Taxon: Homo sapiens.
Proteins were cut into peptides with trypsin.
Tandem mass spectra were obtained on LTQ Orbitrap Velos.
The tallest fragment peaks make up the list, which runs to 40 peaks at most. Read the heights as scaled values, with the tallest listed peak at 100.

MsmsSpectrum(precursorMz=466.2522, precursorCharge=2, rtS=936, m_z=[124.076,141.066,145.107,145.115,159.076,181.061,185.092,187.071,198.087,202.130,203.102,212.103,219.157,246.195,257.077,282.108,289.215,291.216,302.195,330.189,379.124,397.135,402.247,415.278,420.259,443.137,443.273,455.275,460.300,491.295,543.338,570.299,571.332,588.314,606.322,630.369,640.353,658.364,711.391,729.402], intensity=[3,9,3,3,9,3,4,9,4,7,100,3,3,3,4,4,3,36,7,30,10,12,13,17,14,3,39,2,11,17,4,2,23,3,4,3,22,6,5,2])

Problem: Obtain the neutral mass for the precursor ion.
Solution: By the relation M = (m/z − 1.00728) × 2, M is 930.490 Da.

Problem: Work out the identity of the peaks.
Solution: y2 = 203.10, b1 = 202.13, b2 = 330.19, b3 = 443.27, b4 = 571.33, b5 = 658.36, b6 = 729.40, y2-H2O = 185.09, b5-H2O = 640.35, b6-H2O = 711.39, a2 = 302.20, a3 = 415.28, a4 = 543.34, a5 = 630.37, int SA-H2O = 141.07, int SA = 159.08

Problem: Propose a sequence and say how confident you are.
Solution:
1) (+144.10)-GQLQSAPS [confident]

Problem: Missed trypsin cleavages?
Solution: No missed cleavages.

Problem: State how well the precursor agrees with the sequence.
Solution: The theoretical m/z is 466.2519, which gives an error of +0.6 ppm.

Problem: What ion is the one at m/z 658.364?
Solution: What appears at m/z 658.364 is b5, namely the first 5 residues (GQLQS), charge 1+.

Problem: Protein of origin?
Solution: Biogenesis of lysosome-related organelles complex 1 subunit 1 (BLOC1S1, P78537), residues 146 to 153.